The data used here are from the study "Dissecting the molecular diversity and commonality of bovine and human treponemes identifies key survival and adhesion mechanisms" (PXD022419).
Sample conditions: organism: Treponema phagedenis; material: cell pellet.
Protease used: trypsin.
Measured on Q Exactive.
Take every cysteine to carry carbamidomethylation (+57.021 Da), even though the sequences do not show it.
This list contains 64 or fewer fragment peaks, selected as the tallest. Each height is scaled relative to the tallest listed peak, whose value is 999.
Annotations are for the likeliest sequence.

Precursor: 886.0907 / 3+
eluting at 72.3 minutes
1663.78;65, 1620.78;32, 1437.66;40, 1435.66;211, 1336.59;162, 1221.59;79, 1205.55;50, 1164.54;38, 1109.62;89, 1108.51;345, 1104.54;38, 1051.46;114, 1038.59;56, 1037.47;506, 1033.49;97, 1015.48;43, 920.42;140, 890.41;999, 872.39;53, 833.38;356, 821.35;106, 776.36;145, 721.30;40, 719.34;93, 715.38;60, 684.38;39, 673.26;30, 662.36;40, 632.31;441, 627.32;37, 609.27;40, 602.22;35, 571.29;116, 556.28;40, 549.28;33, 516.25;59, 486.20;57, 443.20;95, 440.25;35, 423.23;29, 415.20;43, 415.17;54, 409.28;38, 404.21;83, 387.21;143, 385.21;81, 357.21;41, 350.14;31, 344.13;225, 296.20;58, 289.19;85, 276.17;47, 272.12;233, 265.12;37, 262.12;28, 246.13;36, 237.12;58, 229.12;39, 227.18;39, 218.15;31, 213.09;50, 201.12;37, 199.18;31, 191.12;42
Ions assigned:
218.15	y2
289.19	y3
404.21	y4
632.31	y6
719.34	y7
776.36	y8
833.38	y9
890.41	y10
1037.47	y11
1108.51	y12
1221.59	y13
1663.78	y17
272.12	b3
385.21	b4
516.25	b5
1205.55	b11
1336.59	b12
1435.66	b13
201.12	y2-NH3
872.39	y10-H2O
357.21	a4
213.09	int PD
229.12	int DL
262.12	int FGG
276.17	int FK
344.13	int PDM
350.14	int N(deam)SF
415.17	int PMDA
443.20	int PDMV
486.20	int PMDAA
556.28	int PDMVI
627.32	int PDMVIA
Potential peptides:
1) GVDLMN(deam)SFKPDMVIAFGGGSPMDAAK, high, 90%
Elemental formula: C116H182N28O37S3
Precursor mass error: +4.5 ppm
Explained intensity: 73%
Bonds covered: 17 of 25
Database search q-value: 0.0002
Residues whose order the peaks leave open: G1-D3, N6-K9, P10-D11, P21-M22, A25-K26